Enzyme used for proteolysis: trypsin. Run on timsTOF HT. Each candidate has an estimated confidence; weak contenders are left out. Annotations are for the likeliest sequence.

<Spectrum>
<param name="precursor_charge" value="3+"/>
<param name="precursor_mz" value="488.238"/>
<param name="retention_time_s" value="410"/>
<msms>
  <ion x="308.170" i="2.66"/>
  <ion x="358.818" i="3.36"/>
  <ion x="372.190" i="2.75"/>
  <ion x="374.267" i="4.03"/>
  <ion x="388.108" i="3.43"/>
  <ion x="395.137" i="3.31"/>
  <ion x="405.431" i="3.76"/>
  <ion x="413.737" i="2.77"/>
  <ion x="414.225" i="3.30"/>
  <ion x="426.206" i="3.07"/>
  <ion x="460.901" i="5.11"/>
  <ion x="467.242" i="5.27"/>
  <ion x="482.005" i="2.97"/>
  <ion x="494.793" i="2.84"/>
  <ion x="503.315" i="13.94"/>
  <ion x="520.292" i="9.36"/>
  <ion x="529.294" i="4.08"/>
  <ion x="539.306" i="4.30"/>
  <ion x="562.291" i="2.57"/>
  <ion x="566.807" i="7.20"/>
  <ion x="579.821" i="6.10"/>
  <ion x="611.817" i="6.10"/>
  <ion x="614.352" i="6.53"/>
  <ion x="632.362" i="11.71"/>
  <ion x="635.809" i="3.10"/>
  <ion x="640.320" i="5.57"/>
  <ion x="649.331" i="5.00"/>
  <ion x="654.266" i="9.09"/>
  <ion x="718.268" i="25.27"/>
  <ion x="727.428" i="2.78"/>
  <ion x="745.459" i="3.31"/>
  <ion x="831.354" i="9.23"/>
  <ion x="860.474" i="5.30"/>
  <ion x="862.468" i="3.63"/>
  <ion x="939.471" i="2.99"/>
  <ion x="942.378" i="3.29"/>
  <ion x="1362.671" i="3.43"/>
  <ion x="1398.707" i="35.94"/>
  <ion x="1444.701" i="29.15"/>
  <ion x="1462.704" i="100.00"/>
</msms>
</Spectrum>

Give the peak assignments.
503.32 (y(4)); 632.36 (y(5) +E); 745.46 (y(6) +L); 860.47 (y(7) +D); 494.79 (y(8)++ +K); 611.82 (y(10)++ +M(ox)S); 718.27 (b(6)); 831.35 (b(7) +L); 614.35 (y(5)-H2O); 308.17 (y(5)-NH3++); 727.43 (y(6)-H2O); 529.29 (y(9)-H2O++); 579.82 (y(10)-CH4SO++); 942.38 (b(8)-H2O); 1462.70 (precursor)

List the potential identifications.
(pyro)-QEM(ox)SKDLEEVKK (0.99)

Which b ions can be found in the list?
b6 and b7.

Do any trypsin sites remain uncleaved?
Yes; the enzyme missed 2, after K5 and K11.

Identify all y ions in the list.
y4, y5, y6, y7, y8 and y10.